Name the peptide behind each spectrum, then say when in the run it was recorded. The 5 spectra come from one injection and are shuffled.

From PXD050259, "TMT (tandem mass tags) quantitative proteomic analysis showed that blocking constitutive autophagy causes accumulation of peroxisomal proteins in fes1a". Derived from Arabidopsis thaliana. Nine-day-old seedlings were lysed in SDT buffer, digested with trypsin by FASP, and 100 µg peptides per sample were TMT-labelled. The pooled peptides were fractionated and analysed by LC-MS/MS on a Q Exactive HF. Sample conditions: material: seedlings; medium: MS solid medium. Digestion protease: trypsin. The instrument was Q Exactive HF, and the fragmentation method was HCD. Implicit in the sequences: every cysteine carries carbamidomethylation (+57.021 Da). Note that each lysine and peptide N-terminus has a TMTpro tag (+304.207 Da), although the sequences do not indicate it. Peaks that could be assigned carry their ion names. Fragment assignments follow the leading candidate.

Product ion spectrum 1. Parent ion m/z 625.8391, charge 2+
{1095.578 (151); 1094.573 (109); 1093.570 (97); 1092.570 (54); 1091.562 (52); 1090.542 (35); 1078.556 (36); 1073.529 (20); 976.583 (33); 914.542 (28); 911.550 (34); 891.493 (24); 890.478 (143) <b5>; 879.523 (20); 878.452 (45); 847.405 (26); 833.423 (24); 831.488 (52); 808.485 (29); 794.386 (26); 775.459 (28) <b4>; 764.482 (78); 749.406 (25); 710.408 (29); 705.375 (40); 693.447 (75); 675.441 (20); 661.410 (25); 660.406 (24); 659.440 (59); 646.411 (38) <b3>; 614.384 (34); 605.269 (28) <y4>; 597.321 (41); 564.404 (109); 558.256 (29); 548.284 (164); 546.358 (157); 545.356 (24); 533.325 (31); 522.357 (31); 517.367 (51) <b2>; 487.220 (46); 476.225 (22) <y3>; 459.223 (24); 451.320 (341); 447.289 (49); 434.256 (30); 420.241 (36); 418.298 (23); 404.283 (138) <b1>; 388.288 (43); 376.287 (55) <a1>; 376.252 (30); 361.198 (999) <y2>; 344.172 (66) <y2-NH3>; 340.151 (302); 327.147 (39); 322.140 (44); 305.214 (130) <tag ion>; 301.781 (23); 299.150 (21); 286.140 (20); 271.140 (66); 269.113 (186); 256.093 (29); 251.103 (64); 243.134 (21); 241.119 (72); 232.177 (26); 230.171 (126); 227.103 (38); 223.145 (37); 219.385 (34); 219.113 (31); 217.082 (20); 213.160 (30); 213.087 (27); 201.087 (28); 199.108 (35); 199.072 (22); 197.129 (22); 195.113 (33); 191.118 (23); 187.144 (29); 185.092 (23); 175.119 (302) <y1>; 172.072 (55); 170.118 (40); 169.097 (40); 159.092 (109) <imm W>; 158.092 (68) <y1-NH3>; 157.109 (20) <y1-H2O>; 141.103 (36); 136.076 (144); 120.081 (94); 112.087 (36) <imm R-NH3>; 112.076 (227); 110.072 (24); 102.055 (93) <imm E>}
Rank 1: VLEEDWR (very high, 99%)
Retention time: 61.9 min

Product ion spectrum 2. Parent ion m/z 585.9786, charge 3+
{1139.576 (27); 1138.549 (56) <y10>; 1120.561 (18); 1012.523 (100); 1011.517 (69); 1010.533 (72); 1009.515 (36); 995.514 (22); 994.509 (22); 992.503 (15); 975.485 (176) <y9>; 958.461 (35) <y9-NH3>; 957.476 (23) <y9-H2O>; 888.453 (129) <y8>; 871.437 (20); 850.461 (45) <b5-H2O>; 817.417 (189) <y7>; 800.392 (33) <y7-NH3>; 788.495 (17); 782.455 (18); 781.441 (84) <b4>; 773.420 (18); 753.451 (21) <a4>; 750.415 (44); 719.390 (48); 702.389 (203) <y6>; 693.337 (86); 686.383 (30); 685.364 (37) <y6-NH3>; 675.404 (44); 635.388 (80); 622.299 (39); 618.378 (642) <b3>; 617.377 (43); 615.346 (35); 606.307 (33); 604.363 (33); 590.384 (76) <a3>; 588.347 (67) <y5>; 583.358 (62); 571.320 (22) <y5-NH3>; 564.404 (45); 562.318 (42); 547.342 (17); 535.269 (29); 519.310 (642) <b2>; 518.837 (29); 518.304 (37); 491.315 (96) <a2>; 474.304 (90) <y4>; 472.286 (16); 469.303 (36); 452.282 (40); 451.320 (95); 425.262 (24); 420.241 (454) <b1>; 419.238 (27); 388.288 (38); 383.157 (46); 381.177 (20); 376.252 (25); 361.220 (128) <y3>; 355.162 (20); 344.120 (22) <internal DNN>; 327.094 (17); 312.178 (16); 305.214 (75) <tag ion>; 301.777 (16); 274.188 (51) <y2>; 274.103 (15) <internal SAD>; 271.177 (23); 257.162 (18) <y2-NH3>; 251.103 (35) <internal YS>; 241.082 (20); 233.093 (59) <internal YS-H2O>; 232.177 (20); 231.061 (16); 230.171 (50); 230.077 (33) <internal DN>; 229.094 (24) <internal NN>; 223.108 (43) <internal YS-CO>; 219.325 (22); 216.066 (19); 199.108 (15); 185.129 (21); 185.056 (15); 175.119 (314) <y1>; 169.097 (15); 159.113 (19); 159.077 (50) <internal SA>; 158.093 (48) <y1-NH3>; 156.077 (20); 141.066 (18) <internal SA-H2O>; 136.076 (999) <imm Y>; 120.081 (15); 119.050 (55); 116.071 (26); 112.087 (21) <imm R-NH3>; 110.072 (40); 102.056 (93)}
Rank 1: DVVYSADNNLSVR (very high, 99%)
Retention time: 52.6 min

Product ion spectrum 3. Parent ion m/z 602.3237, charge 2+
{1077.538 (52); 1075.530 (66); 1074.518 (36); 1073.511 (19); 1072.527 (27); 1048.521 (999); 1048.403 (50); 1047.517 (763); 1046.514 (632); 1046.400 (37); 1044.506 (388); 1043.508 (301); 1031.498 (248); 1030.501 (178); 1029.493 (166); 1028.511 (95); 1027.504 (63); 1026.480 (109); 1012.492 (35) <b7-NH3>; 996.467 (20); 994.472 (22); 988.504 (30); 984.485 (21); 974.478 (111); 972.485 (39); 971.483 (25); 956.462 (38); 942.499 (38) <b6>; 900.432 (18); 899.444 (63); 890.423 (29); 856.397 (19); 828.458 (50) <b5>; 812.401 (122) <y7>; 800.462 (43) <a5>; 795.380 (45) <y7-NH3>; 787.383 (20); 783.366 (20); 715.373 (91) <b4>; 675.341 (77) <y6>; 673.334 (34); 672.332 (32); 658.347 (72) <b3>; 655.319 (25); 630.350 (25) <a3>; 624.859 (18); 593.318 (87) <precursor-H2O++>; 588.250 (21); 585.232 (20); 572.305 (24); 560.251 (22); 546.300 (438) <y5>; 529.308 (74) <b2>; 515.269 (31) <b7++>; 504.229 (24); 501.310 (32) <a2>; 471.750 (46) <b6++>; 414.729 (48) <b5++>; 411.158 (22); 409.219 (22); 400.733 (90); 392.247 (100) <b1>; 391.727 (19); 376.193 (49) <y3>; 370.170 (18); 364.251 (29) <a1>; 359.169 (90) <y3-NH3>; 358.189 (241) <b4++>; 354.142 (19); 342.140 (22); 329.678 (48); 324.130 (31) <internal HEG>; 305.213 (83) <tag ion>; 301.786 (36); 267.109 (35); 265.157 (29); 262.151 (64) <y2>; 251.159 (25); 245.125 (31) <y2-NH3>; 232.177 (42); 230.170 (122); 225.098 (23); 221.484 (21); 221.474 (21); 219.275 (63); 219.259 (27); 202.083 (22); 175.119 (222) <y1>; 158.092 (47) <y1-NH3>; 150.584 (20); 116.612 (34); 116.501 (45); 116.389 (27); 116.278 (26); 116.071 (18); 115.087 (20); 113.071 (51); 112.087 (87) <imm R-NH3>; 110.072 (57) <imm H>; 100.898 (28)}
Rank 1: SHEGINSR (very high, 99%)
Retention time: 12.0 min

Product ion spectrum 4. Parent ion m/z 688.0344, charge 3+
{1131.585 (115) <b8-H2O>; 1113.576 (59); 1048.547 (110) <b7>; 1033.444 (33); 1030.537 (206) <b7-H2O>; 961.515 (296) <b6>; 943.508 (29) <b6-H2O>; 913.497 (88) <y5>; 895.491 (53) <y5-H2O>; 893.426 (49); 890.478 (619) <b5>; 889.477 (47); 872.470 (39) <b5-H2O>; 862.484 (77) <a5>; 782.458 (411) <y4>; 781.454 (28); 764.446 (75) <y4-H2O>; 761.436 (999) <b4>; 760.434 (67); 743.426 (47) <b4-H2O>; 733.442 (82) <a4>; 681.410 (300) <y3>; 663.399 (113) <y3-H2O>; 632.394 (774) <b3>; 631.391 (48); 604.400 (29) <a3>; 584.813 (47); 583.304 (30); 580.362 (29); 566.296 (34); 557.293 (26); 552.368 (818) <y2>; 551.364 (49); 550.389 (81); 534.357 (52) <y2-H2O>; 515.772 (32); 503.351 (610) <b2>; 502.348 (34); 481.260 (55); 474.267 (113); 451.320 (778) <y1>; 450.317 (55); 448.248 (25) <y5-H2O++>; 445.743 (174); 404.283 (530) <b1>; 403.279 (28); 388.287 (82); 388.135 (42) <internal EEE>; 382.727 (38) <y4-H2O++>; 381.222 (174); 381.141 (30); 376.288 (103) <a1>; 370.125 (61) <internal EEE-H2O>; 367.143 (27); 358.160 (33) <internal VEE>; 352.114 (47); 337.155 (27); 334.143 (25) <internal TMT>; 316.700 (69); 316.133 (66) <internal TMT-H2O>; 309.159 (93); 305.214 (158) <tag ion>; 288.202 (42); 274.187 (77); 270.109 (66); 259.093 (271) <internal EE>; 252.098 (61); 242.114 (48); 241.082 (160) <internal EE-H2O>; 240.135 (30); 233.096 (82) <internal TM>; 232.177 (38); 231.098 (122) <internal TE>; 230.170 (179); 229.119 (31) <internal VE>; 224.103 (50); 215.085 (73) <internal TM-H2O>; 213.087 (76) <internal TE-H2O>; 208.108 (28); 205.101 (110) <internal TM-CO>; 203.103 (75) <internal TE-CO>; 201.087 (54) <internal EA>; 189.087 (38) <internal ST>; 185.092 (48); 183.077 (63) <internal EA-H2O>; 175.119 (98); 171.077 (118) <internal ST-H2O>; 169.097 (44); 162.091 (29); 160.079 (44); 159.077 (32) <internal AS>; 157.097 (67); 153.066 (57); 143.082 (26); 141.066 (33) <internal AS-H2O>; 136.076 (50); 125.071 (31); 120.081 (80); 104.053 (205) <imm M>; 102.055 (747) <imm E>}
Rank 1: VVEEEASTMTETK (very high, 99%)
Retention time: 60.5 min

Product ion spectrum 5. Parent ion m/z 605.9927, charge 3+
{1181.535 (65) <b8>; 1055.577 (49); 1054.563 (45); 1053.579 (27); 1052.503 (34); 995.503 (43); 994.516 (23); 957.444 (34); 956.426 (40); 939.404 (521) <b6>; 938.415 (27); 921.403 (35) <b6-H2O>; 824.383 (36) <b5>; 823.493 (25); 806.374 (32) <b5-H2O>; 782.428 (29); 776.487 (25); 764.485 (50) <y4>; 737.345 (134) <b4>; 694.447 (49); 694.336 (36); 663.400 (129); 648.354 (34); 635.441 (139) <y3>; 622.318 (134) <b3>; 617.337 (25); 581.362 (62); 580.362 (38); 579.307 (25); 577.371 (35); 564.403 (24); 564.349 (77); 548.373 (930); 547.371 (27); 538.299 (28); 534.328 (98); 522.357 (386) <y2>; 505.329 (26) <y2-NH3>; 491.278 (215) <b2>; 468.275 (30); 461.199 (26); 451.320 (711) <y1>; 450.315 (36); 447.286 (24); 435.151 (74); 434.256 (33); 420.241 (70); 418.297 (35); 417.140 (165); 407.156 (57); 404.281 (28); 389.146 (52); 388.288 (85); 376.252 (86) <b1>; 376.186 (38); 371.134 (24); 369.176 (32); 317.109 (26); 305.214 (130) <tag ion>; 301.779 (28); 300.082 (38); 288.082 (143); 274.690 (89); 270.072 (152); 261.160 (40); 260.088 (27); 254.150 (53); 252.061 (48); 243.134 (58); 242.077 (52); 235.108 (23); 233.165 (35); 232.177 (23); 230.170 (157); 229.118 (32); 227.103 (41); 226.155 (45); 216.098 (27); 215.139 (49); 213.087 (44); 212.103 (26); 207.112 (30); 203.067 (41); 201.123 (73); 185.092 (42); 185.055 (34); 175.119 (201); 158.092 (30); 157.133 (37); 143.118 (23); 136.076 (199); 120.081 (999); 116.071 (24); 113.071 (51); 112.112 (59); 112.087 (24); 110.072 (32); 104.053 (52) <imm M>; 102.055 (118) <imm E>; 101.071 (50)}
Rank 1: ADMDSDLELAK (very high, 99%)
Retention time: 65.5 min